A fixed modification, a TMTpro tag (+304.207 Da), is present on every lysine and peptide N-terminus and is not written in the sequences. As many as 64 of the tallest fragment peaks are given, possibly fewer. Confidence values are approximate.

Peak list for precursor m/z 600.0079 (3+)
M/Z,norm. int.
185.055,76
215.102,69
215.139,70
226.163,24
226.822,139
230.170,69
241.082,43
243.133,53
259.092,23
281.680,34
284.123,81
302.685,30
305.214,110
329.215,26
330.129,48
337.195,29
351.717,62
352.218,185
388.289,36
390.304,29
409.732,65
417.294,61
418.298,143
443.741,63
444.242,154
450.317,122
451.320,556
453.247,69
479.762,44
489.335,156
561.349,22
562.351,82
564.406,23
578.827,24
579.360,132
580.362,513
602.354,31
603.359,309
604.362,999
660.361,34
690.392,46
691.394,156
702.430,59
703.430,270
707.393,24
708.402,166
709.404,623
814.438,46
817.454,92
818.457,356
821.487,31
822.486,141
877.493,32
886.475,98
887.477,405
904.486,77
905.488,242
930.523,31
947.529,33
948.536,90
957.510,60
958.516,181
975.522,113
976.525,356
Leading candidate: LADVDSAIEEK, very high, 99%
PTMs: only the fixed ones
Chemical formula: C66[13C]14H134N14[15N]4O27
Theoretical neutral mass: 1797.0017 Da
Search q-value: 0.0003
Measured neutral mass: 1797.002 Da
Labelled peaks:
604.362  b3
709.404  y3
451.320  y1
580.362  y2
887.477  b6-H2O
818.457  b5
976.525  b7
703.430  b4
905.488  b6
958.516  b7-H2O
489.335  b2
691.394  y3-H2O
418.298  b1
822.486  y4
305.214  tag ion
948.536  a7
562.351  y2-H2O
215.139  IE-CO internal
215.102  DV internal
243.133  IE internal
330.129  DVD internal
241.082  EE-H2O internal
281.680  y2-H2O++
877.493  a6
390.304  a1
226.163  y1++
259.092  EE internal

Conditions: Source species: Bdellovibrio bacteriovorus HD100. Protease: trypsin. Instrument = Orbitrap Fusion Lumos.